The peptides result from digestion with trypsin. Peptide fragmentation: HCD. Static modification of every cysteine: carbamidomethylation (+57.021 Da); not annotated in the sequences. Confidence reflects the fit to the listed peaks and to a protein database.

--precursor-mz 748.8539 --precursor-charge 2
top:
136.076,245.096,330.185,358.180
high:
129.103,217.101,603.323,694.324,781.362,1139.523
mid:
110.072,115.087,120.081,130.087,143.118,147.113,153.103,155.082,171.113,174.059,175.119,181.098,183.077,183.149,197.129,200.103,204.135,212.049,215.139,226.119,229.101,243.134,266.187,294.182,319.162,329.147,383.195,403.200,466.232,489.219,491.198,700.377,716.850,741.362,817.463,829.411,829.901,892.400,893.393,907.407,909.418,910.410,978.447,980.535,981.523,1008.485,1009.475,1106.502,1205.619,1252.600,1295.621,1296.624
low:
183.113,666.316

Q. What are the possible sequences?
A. (+42.01)-MAIMVQSPMFDGK
Confidence: 99%

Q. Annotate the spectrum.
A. 147.11 (y1) | 204.14 (y2) | 319.16 (y3) | 466.23 (y4) | 694.32 (y6) | 781.36 (y7) | 909.42 (y8) | 1008.49 (y9) | 1139.52 (y10) | 1252.60 (y11) | 174.06 (b1) | 245.10 (b2) | 358.18 (b3) | 489.22 (b4) | 129.10 (y1-H2O) | 130.09 (y1-NH3) | 217.10 (a2) | 330.19 (a3) | 229.10 (int PM) | 491.20 (int PMFD) | 120.08 (F immonium)

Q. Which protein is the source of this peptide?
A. Poly [ADP-ribose] polymerase 1 (PARP1, P09874), residues 35 to 47.